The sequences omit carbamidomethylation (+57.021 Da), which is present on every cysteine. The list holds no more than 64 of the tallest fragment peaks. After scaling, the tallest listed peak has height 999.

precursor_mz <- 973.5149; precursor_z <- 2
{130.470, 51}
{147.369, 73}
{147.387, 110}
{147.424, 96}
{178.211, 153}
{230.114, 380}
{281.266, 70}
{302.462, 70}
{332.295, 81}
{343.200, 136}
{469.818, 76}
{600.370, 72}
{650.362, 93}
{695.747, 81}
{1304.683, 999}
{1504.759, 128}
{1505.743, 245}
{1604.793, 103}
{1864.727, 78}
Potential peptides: {"TQLVAEPSIIEDFLSQR": "very likely, 90%"}
Share of listed intensity explained: 56%
Backbone bonds with an ion: 5 of 16
Observed mass: 1945.015 Da
Order taken from the database: T1-Q2, A5-E6, P7-D12, F13-R17
Marked peaks:
{130.470, 51} "n/a"
{147.369, 73} "n/a"
{147.387, 110} "n/a"
{147.424, 96} "n/a"
{178.211, 153} "n/a"
{230.114, 380} "b2"
{281.266, 70} "n/a"
{302.462, 70} "n/a"
{332.295, 81} "n/a"
{343.200, 136} "b3"
{469.818, 76} "n/a"
{600.370, 72} "n/a"
{650.362, 93} "y5"
{695.747, 81} "n/a"
{1304.683, 999} "y11"
{1504.759, 128} "y13"
{1505.743, 245} "n/a"
{1604.793, 103} "n/a"
{1864.727, 78} "n/a"

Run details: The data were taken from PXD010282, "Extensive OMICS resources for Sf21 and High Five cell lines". Species in the dataset: Spodoptera frugiperda and Trichoplusia ni. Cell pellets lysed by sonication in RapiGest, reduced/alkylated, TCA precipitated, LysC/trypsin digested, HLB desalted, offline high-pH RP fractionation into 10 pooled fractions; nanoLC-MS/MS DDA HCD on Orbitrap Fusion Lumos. Experimental condition: strain: High Five; material: cells; extract: tryptic peptides, high pH reversed-phase prefractionated; method: MaxQuant Andromeda peak list, HCD FTMS. The proteins underwent trypsin digestion. Fragment m/z values are singly charged equivalents where a charge could be assigned, and as recorded otherwise.